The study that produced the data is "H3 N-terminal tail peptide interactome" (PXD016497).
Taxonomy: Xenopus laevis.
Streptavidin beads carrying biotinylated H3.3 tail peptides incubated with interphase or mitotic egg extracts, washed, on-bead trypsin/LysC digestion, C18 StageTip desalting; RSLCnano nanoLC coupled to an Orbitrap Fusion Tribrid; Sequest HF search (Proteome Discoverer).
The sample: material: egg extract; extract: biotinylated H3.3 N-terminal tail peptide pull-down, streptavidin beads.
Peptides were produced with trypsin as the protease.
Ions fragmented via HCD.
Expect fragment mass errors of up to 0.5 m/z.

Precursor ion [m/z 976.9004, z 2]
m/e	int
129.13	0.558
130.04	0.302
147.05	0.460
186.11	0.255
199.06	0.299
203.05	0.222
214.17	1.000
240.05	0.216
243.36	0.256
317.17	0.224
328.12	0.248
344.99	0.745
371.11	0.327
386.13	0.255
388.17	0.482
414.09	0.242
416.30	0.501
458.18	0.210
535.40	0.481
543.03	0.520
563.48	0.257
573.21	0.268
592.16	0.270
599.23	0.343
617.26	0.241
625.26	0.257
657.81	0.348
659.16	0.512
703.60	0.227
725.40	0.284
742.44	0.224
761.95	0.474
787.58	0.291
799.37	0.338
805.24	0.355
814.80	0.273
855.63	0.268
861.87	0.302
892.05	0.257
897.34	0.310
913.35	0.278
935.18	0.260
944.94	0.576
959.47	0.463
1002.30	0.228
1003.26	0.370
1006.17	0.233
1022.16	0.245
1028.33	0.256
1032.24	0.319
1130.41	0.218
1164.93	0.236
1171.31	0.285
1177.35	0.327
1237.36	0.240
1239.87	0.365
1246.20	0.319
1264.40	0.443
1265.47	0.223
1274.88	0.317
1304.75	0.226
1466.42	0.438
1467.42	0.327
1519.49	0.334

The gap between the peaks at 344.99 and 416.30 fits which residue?
The step is 71.31; alanine (A) has residue mass 71.04 and matches it.

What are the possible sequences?
VNMAASDSGVESFDEGNSH [very strong, 99%]

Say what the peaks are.
- 214.17: b2+
- 344.99: b3+
- 543.03: y5+
- 416.30: b4+
- 1264.40: y12+
- 1466.42: y14+
- 805.24: y7+
- 1467.42: y14+ iso1
- 1177.35: y11+
- 892.05: y8+
- 186.11: a2+
- 328.12: b3-NH3+
- 414.09: y4+
- 317.17: a3+
- 1265.47: y12+ iso1
- 1130.41: b12-H2O+

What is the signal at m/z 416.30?
The annotation at m/z 416.30 is b4+, which stands for the first 4 residues (VNMA), charge 1+.

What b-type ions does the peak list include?
b2, b3 and b4.